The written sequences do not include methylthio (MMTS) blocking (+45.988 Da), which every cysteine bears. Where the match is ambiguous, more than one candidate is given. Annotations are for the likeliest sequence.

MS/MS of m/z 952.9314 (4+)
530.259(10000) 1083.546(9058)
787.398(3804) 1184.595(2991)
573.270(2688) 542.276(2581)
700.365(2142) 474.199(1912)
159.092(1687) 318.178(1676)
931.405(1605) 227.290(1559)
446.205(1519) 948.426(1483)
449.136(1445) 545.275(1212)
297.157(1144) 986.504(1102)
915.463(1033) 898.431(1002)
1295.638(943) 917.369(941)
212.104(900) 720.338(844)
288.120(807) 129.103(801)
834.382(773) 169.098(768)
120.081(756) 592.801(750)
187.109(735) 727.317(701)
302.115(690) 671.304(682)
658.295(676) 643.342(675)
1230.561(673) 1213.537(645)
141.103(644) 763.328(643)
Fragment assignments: {"imm. F": 120.081, "y1-H2O": 129.103, "internal PA-CO": 141.103, "imm. W": 159.092, "internal PA": 169.098, "y2-NH3": 187.109, "internal NP": 212.104, "b3": 288.120, "internal PAQ": 297.157, "internal DW": 302.115, "y4": 318.178, "a4": 446.205, "internal SDMD": 449.136, "b4": 474.199, "y6": 530.259, "y12++": 542.276, "a5": 545.275, "b5": 573.270, "y13++": 592.801, "y7": 643.342, "y8": 700.365, "b6": 720.338, "y9": 787.398, "b7": 834.382, "y10-NH3": 898.431, "y10": 915.463, "b8-NH3": 931.405, "b8": 948.426, "y12": 1083.546, "y13": 1184.595, "b11-NH3": 1213.537, "b11": 1230.561, "y14-NH3": 1295.638}
Assignment: ATDWVFNNPNASVSDMDVSSSNSAQTPAQSGLPDGGGK
Est. probability: 90%
Alternative assignments: none close
PTMs: none
Calculated monoisotopic mass: 3807.6918 Da
Share of listed intensity explained: 91%
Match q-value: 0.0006
Neutral mass: 3807.696 Da
Order not fixed by the main ion series: A1-D3, P9-A11, S12-Q25, P27-A28, P33-D34, G35-K38

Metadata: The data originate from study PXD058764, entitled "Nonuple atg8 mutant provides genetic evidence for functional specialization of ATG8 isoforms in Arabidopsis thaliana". Sample organism: Arabidopsis thaliana. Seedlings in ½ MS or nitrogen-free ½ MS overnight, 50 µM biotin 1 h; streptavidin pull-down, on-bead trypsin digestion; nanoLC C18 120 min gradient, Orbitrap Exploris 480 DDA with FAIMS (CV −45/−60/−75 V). Recorded for this sample: strain: Col-0; material: seedlings, 7-day-old; extract: streptavidin pull-down of biotinylated proteins, on-bead trypsin digest. The sample was digested using trypsin. Which instrument and fragmentation? Orbitrap Exploris 480 and HCD.